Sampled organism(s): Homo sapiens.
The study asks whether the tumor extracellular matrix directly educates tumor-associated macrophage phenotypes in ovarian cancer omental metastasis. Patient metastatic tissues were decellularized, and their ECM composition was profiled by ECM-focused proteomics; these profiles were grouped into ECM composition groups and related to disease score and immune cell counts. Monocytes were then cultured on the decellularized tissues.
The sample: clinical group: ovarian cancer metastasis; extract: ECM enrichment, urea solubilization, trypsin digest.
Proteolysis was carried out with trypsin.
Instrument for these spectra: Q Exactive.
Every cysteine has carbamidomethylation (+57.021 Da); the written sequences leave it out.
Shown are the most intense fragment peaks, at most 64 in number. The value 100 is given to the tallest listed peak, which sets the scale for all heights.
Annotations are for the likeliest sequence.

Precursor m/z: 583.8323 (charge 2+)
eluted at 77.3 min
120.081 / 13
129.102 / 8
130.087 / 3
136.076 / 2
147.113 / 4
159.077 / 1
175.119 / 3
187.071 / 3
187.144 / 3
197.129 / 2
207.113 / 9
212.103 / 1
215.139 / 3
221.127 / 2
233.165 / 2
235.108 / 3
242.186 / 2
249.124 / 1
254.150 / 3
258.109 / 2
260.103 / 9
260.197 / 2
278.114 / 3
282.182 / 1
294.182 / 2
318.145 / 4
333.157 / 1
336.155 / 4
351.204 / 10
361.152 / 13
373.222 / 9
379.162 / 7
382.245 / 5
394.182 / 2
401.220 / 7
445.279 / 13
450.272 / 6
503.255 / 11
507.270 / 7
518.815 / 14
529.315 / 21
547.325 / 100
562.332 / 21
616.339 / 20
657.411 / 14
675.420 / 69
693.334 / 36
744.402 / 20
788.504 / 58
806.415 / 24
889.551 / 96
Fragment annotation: {"147.11": "y1", "294.18": "y2", "351.20": "y3", "450.27": "y4", "547.33": "y5", "675.42": "y6", "788.50": "y7", "889.55": "y8", "445.28": "y8++", "518.82": "y9++", "278.11": "b2", "379.16": "b3", "129.10": "y1-H2O", "130.09": "y1-NH3", "260.10": "b2-H2O", "361.15": "b3-H2O", "187.14": "int TI-CO", "197.13": "int PV", "215.14": "int TI", "221.13": "int FT-CO", "242.19": "int IK", "249.12": "int FT", "254.15": "int PVG", "382.25": "int KPVG", "401.22": "int PVGF", "120.08": "imm F"}
Best match: (carb)-SFTIKPVGFK
Conf.: 0.90
PTMs: carbamylation on the N-terminus; Elemental formula: C56H87N13O14; Calculated monoisotopic mass: 1165.6495 Da; Precursor mass error: +0.4 ppm; Backbone bonds with an ion: 9 of 9; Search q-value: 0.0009; Protein: Integrin beta-3 (ITGB3, P05106); Residues: 439-448; Organism: Homo sapiens; Residues the ladder does not order: none